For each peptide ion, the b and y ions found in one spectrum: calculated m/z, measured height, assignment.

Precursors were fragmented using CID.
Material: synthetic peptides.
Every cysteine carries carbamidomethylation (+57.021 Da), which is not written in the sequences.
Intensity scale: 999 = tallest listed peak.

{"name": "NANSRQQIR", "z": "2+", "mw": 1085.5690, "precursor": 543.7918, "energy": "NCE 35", "ms2": [[175.119, 747, "y1"], [186.087, 219, "b2"], [272.135, 58, "b5(2+)"], [288.203, 297, "y2"], [300.130, 582, "b3"], [336.165, 44, "b6(2+)"], [350.714, 141, "y5(2+)"], [387.162, 131, "b4"], [394.230, 136, "y6(2+)"], [400.194, 186, "b7(2+)"], [416.262, 367, "y3"], [451.252, 471, "y7(2+)"], [486.770, 478, "y8(2+)"], [543.263, 5, "b5"], [544.320, 21, "y4"], [671.322, 194, "b6"], [700.421, 28, "y5"], [787.453, 22, "y6"], [799.381, 460, "b7"], [901.496, 35, "y7"], [912.465, 999, "b8"], [972.533, 23, "y8"]]}

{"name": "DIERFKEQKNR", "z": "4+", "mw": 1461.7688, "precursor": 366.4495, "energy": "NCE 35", "ms2": [[139.757, 1, "y3(3+)"], [145.085, 1, "y2(2+)"], [175.119, 16, "y1"], [182.443, 1, "y4(3+)"], [209.132, 4, "y3(2+)"], [225.458, 1, "y5(3+)"], [229.118, 35, "b2"], [257.635, 3, "b4(2+)"], [268.156, 3, "y6(3+)"], [273.161, 43, "y4(2+)"], [289.162, 37, "y2"], [306.828, 1, "b7(3+)"], [317.179, 8, "y7(3+)"], [331.169, 9, "b5(2+)"], [337.683, 281, "y5(2+)"], [369.212, 15, "y8(3+)"], [392.212, 14, "b9(3+)"], [395.216, 16, "b6(2+)"], [401.730, 18, "y6(2+)"], [412.227, 999, "y9(3+)"], [417.257, 22, "y3"], [430.226, 7, "b10(3+)"], [449.921, 68, "y10(3+)"], [459.738, 78, "b7(2+)"], [475.264, 16, "y7(2+)"], [514.262, 4, "b4"], [523.767, 8, "b8(2+)"], [545.315, 2, "y4"], [553.315, 1, "y8(2+)"], [587.814, 13, "b9(2+)"], [617.836, 1, "y9(2+)"], [661.330, 5, "b5"], [674.358, 2, "y5"], [674.378, 2, "y10(2+)"], [789.425, 2, "b6"]]}

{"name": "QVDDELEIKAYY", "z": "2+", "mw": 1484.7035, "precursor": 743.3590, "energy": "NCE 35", "ms2": [[228.134, 27, "b2"], [343.161, 22, "b3"], [345.145, 271, "y2"], [416.182, 74, "y3"], [450.247, 1, "y7(2+)"], [458.188, 42, "b4"], [514.769, 2, "y8(2+)"], [535.772, 40, "b9(2+)"], [544.277, 999, "y4"], [571.290, 363, "b10(2+)"], [587.231, 108, "b5"], [629.796, 88, "y10(2+)"], [652.822, 629, "b11(2+)"], [657.361, 473, "y5"], [679.330, 14, "y11(2+)"], [700.315, 104, "b6"], [786.403, 382, "y6"], [829.357, 197, "b7"], [899.487, 251, "y7"], [942.441, 475, "b8"], [1028.530, 147, "y8"], [1070.536, 125, "b9"], [1141.573, 294, "b10"], [1143.557, 79, "y9"], [1258.584, 248, "y10"], [1304.637, 99, "b11"], [1357.652, 8, "y11"]]}

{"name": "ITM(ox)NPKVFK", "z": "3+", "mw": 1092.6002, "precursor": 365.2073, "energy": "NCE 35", "ms2": [[147.113, 22, "y1"], [147.594, 22, "y2(2+)"], [197.128, 4, "y3(2+)"], [351.186, 18, "b6(2+)"], [366.724, 2, "y6(2+)"], [393.250, 23, "y3"], [440.241, 746, "y7(2+)"], [474.255, 40, "b8(2+)"], [476.217, 7, "b4"], [490.765, 999, "y8(2+)"], [521.345, 2, "y4"], [573.270, 2, "b5"], [618.397, 33, "y5"], [701.365, 4, "b6"], [732.440, 30, "y6"], [800.433, 11, "b7"], [879.476, 1, "y7"]]}

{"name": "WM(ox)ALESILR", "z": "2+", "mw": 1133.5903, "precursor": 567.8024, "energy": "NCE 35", "ms2": [[175.119, 47, "y1"], [288.203, 112, "y2"], [309.184, 1, "y5(2+)"], [334.122, 224, "b2"], [365.727, 4, "y6(2+)"], [401.245, 68, "y7(2+)"], [401.287, 68, "y3"], [405.159, 86, "b3"], [488.319, 230, "y4"], [518.243, 90, "b4"], [617.362, 213, "y5"], [647.286, 46, "b5"], [730.446, 220, "y6"], [734.318, 13, "b6"], [801.483, 999, "y7"], [847.402, 20, "b7"], [948.518, 56, "y8"], [960.486, 24, "b8"]]}